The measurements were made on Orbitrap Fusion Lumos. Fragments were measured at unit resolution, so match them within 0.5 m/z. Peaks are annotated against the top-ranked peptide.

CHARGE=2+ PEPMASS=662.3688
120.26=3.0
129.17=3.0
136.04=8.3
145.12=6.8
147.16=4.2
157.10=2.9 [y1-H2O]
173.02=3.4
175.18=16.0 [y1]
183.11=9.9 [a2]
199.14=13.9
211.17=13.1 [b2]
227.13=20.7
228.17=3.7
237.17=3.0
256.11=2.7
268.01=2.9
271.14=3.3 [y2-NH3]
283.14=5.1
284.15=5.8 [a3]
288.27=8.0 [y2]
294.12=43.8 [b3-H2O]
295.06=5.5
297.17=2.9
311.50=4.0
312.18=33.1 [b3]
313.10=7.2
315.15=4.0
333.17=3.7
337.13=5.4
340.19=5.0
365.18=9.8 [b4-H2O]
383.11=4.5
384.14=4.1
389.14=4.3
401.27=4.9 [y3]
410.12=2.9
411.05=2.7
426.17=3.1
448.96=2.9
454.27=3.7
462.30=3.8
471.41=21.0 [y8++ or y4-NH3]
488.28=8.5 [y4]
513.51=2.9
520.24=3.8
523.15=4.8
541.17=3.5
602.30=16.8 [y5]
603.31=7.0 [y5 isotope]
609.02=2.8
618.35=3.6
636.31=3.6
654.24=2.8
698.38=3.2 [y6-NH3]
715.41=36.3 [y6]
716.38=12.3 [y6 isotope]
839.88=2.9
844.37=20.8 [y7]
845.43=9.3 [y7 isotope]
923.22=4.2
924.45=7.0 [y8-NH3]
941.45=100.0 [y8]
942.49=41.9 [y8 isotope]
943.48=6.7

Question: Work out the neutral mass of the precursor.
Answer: The neutral mass is 1322.723 Da, from (m/z − 1.00728) × 2.

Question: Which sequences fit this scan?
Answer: (-nh3)-QVTAPELNSIIR (confidence 0.99)

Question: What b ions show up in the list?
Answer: b2 and b3.

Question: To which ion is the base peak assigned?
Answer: m/z 941.45: y8, the last 8 residues (PELNSIIR), charge 1+.

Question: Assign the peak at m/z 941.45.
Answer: The m/z 941.45 peak is y8, meaning the last 8 residues (PELNSIIR), charge 1+.

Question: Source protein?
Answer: TLE family member 5 (Tle5, P63002), residues 113 to 124.